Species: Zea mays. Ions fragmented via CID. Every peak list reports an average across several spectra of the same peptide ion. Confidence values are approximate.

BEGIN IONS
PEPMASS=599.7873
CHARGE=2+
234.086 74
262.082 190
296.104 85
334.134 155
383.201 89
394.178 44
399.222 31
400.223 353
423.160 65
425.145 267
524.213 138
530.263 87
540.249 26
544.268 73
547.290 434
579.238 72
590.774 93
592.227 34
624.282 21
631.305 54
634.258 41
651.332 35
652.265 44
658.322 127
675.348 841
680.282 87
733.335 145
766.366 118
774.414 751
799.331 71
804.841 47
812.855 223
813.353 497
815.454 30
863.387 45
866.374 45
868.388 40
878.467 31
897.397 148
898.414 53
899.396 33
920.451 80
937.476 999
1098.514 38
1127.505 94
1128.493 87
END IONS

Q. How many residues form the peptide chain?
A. Peptide length = 9 residues.

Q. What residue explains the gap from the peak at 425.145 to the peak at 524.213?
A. The interval measures 99.068 and matches valine (V), residue mass 99.068.

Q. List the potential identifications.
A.
* TC[+57.0215]YVQFPQR - near certain, 99%

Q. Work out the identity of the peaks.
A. 400.223 is y3 +PQR, 547.290 is y4 +F, 675.348 is y5 +Q, 774.414 is y6 +V, 937.476 is y7 +Y, 262.082 is b2 +TC[+57.0215], 425.145 is b3 +Y, 524.213 is b4 +V, 652.265 is b5 +Q, 799.331 is b6 +F, 383.201 is y3-NH3, 530.263 is y4-NH3, 658.322 is y5-NH3, 920.451 is y7-NH3, 634.258 is b5-H2O, 234.086 is a2, 590.774 is precursor-H2O++, 423.160 is int(C[+57.0215]YV)

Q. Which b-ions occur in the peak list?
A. b2, b3, b4, b5 and b6.

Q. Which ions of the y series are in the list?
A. y3, y4, y5, y6 and y7.